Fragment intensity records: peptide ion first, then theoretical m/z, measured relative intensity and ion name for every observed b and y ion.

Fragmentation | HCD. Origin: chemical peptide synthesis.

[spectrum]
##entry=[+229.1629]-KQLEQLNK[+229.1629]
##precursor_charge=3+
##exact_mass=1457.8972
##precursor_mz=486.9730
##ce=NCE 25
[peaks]
243.666 | 4.0 (b2++)
245.663 | 2.0 (y2++)
300.208 | 9.0 (b3++)
302.205 | 3.0 (y3++)
364.729 | 11.0 (b4++)
366.234 | 4.0 (y4++)
376.276 | 20.0 (y1+)
428.758 | 9.0 (b5++)
430.756 | 1.0 (y5++)
485.300 | 10.0 (b6++)
486.324 | 60.0 (b2+)
487.298 | 100.0 (y6++)
490.319 | 57.0 (y2+)
542.322 | 2.0 (b7++)
599.408 | 20.0 (b3+)
603.403 | 28.0 (y3+)
728.450 | 21.0 (b4+)
731.461 | 19.0 (y4+)
856.509 | 7.0 (b5+)

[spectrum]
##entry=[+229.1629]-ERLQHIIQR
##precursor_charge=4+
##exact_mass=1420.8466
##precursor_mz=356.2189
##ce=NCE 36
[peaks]
175.119 | 96.3 (y1+)
258.161 | 40.7 (b2++)
303.178 | 57.4 (y2+)
314.703 | 7.4 (b3++)
359.213 | 13.0 (b1+)
378.732 | 51.9 (b4++)
416.262 | 100.0 (y3+)
447.261 | 29.6 (b5++)
503.803 | 3.7 (b6++)
515.314 | 9.3 (b2+)
529.346 | 22.2 (y4+)
628.398 | 14.8 (b3+)
756.457 | 37.0 (b4+)
893.515 | 5.6 (b5+)

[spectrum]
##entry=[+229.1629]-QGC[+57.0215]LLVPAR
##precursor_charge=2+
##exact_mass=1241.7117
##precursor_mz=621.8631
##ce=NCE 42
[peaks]
175.119 | 100.0 (y1+)
246.156 | 3.0 (y2+)
343.209 | 39.0 (y3+)
358.229 | 23.0 (b1+)
415.250 | 8.0 (b2+)
442.277 | 10.0 (y4+)
555.361 | 7.0 (y5+)
575.281 | 43.0 (b3+)
668.445 | 6.0 (y6+)
688.365 | 60.0 (b4+)
801.449 | 54.0 (b5+)
828.476 | 5.0 (y7+)
885.497 | 21.0 (y8+)
900.517 | 15.0 (b6+)
997.570 | 3.0 (b7+)

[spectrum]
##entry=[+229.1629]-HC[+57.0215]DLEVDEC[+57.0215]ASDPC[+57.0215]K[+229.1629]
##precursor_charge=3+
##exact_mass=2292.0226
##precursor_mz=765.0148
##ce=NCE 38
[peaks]
317.183 | 25.0 (y3++)
321.647 | 31.0 (b3++)
367.229 | 10.0 (b1+)
374.697 | 1.0 (y4++)
376.276 | 29.0 (y1+)
378.189 | 17.0 (b4++)
442.710 | 50.0 (b5++)
492.245 | 10.0 (b6++)
527.260 | 5.0 (b2+)
536.306 | 29.0 (y2+)
549.758 | 29.0 (b7++)
614.279 | 5.0 (b8++)
633.359 | 100.0 (y3+)
642.287 | 35.0 (b3+)
748.386 | 10.0 (y4+)
755.371 | 16.0 (b4+)
835.418 | 12.0 (y5+)
884.413 | 38.0 (b5+)
906.455 | 5.0 (y6+)
983.482 | 14.0 (b6+)
1098.509 | 13.0 (b7+)
1227.551 | 6.0 (b8+)
1660.678 | 1.0 (b12+)

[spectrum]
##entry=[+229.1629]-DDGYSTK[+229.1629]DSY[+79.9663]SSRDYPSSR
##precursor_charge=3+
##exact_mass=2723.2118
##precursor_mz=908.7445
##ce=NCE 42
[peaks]
175.119 | 31.0 (y1+)
262.151 | 6.0 (y2+)
345.197 | 29.0 (b1+)
446.236 | 26.0 (y4+)
460.224 | 54.0 (b2+)
517.246 | 10.0 (b3+)
527.749 | 4.0 (y9++)
609.299 | 100.0 (y5+)
670.840 | 17.0 (b8++)
680.309 | 11.0 (b4+)
692.780 | 12.0 (y11++)
724.326 | 13.0 (y6+)
767.341 | 10.0 (b5+)
868.389 | 4.0 (b6+)
1054.491 | 5.0 (y9+)
1133.005 | 4.0 (y17++)
1340.673 | 6.0 (b8+)
1384.553 | 4.0 (y11+)

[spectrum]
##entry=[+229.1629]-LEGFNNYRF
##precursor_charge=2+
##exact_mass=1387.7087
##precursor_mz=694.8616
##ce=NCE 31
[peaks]
166.086 | 6.0 (y1+)
322.187 | 7.0 (y2+)
343.254 | 56.0 (b1+)
472.297 | 62.0 (b2+)
485.251 | 7.0 (y3+)
529.318 | 40.0 (b3+)
599.294 | 9.0 (y4+)
612.322 | 91.0 (b8++)
676.387 | 50.0 (b4+)
713.337 | 14.0 (y5+)
790.430 | 62.0 (b5+)
860.405 | 10.0 (y6+)
904.473 | 100.0 (b6+)
917.426 | 98.0 (y7+)
1046.469 | 98.0 (y8+)
1067.536 | 37.0 (b7+)

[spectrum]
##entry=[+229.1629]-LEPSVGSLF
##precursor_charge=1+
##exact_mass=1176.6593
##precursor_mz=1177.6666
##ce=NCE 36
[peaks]
166.086 | 1.0 (y1+)
279.170 | 2.0 (y2+)
343.254 | 56.0 (b1+)
472.297 | 100.0 (b2+)
569.350 | 10.0 (b3+)
656.382 | 37.0 (b4+)
706.377 | 5.0 (y7+)
755.450 | 11.0 (b5+)
812.472 | 13.0 (b6+)
899.504 | 15.0 (b7+)
1012.588 | 3.0 (b8+)

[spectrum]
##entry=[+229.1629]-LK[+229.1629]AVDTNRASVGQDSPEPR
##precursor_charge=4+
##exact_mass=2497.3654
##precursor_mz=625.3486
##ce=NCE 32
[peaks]
175.119 | 10.0 (y1+)
272.172 | 100.0 (y2+)
343.254 | 1.0 (b1+)
350.760 | 3.0 (b2++)
386.278 | 4.0 (b3++)
435.812 | 5.0 (b4++)
452.950 | 4.0 (b8+++)
493.326 | 22.0 (b5++)
498.267 | 4.0 (y4+)
538.663 | 1.0 (b11+++)
543.850 | 2.0 (b6++)
557.670 | 2.0 (b12+++)
585.299 | 32.0 (y5+)
600.356 | 5.0 (b13+++)
600.871 | 2.0 (b7++)
638.698 | 77.0 (b14+++)
667.709 | 18.0 (b15+++)
700.060 | 4.0 (b16+++)
719.380 | 3.0 (y18+++)
743.074 | 67.0 (b17+++)
757.371 | 14.0 (y14++)
775.425 | 2.0 (b18+++)
807.491 | 1.0 (b11++)
814.885 | 2.0 (y15++)
885.406 | 3.0 (y8+)
957.544 | 3.0 (b14++)
1001.060 | 5.0 (b15++)

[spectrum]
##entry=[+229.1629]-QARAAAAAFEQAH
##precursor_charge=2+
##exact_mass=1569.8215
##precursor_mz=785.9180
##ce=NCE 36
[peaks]
156.077 | 100.0 (y1+)
227.114 | 31.0 (y2+)
355.172 | 4.0 (y3+)
358.229 | 3.0 (b1+)
399.743 | 2.0 (b6++)
429.266 | 2.0 (b2+)
435.261 | 3.0 (b7++)
470.780 | 12.0 (b8++)
484.215 | 3.0 (y4+)
544.314 | 14.0 (b9++)
585.367 | 2.0 (b3+)
608.835 | 46.0 (b10++)
631.283 | 2.0 (y5+)
656.404 | 1.0 (b4+)
672.865 | 48.0 (b11++)
702.321 | 2.0 (y6+)
708.383 | 13.0 (b12++)
727.441 | 2.0 (b5+)
798.478 | 3.0 (b6+)
869.515 | 4.0 (b7+)
940.553 | 9.0 (b8+)
1087.621 | 6.0 (b9+)
1213.607 | 1.0 (y12+)
1216.664 | 22.0 (b10+)
1344.722 | 11.0 (b11+)
1415.759 | 12.0 (b12+)

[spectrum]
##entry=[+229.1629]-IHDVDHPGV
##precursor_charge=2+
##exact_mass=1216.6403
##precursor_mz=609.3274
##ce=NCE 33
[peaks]
175.108 | 2.0 (y2+)
272.160 | 100.0 (y3+)
343.254 | 8.0 (b1+)
405.221 | 6.0 (b5++)
409.219 | 6.0 (y4+)
473.751 | 24.0 (b6++)
480.313 | 3.0 (b2+)
522.277 | 7.0 (b7++)
524.246 | 1.0 (y5+)
550.788 | 9.0 (b8++)
623.315 | 4.0 (y6+)
694.409 | 8.0 (b4+)
809.435 | 50.0 (b5+)
875.401 | 3.0 (y8+)
946.494 | 46.0 (b6+)